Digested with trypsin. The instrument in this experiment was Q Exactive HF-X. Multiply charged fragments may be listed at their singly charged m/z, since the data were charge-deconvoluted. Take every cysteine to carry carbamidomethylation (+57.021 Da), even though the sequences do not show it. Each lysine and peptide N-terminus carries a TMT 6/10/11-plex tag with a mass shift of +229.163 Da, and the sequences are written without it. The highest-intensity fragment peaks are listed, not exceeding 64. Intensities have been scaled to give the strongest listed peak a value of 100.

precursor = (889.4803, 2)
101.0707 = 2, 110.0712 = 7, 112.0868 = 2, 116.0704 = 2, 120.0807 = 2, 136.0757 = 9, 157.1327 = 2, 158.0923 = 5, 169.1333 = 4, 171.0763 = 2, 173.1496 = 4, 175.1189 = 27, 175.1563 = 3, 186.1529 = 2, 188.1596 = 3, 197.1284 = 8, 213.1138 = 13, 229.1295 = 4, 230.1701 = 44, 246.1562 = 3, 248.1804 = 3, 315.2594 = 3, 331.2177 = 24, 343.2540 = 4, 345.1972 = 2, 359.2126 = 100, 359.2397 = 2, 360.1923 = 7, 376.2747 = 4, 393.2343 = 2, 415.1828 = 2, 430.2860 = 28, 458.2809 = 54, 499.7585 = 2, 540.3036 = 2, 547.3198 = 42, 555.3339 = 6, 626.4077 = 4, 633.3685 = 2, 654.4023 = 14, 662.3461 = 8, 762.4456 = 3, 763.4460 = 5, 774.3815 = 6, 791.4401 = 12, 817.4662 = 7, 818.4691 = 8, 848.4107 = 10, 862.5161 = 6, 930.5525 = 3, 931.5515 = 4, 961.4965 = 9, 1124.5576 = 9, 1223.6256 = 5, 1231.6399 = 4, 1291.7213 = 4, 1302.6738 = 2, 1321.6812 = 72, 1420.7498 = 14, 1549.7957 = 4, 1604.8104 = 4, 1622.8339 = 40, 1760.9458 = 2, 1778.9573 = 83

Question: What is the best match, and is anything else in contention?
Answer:
1) EVPVYIGEDSTIAR [firm]

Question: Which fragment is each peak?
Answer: 112.0868 imm(R-NH3) | 136.0757 imm(Y) | 158.0923 y1-NH3 | 169.1333 internal-VP-CO | 175.1189 y1 | 197.1284 internal-VP | 229.1295 y2-NH3 | 230.1701 tag ion | 246.1562 y2 | 331.2177 a1 | 359.2126 b1 | 359.2397 y3 | 360.1923 internal-PVY | 415.1828 internal-IGED | 430.2860 a2 | 458.2809 b2 | 547.3198 y5 | 555.3339 b3 | 626.4077 a4 | 654.4023 b4 | 662.3461 y6 | 817.4662 b5 | 848.4107 y8 | 930.5525 b6 | 961.4965 y9 | 1124.5576 y10 | 1223.6256 y11 | 1231.6399 b9 | 1302.6738 y12-H2O

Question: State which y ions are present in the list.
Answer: y1, y2, y3, y5, y6, y8, y9, y10 and y11.